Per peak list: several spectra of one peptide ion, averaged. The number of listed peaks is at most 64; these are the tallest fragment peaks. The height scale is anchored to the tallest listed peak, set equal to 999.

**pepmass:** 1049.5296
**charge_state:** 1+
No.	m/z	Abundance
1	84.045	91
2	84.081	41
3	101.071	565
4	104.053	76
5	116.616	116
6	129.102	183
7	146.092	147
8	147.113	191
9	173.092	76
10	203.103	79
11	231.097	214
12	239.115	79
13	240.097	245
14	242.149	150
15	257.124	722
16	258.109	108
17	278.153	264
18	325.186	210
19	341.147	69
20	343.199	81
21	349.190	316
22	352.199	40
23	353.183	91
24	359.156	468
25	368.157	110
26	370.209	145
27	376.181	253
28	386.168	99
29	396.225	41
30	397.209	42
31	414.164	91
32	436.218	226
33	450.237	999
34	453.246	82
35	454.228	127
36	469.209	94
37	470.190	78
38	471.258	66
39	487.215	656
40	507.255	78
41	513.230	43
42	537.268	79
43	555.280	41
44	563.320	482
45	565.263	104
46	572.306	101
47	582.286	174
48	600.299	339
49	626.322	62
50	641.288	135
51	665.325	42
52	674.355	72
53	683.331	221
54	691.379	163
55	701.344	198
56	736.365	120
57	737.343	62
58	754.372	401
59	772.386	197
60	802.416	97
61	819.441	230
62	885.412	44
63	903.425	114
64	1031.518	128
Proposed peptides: {"TEQQLTAMK": "very strong"}
Modified residues: none; Chemical formula: C43H76N12O16S; Theoretical neutral mass: 1048.5223 Da; Backbone bonds with an ion: 7 of 8; Protein: Soluble pyridine nucleotide transhydrogenase (sthA, P27306); Position in protein: 362-370; Stretches of unproven order: T1-E2
Fragment assignments: y(1) at 147.113 | y(2) at 278.153 | y(3) at 349.190 | y(4) at 450.237 | y(5) at 563.320 | y(6) at 691.379 | y(7) at 819.441 | b(2) at 231.097 | b(3) at 359.156 | b(4) at 487.215 | b(5) at 600.299 | b(6) at 701.344 | b(7) at 772.386 | b(8) at 903.425 | y(1)-18 at 129.102 | y(6)-17 at 674.355 | y(7)-17 at 802.416 | b(4)-18 at 469.209 | b(4)-17 at 470.190 | b(5)-18 at 582.286 | b(6)-18 at 683.331 | b(7)-18 at 754.372 | b(8)-18 at 885.412 | a(2) at 203.103 | a(5) at 572.306 | prec-18 at 1031.518 | internal-TA at 173.092 | internal-EQ-18 at 240.097 | internal-QL at 242.149 | internal-QQ at 257.124 | internal-EQ at 258.109 | internal-QLT-18 at 325.186 | internal-QLT at 343.199 | internal-EQQ-18 at 368.157 | internal-QQL at 370.209 | internal-EQQ at 386.168 | internal-QQLT at 471.258 | E-18 immonium at 84.045 | K-17 immonium at 84.081 | Q immonium at 101.071 | M immonium at 104.053

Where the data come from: The sample under study is from Escherichia coli. Fragmentation: HCD.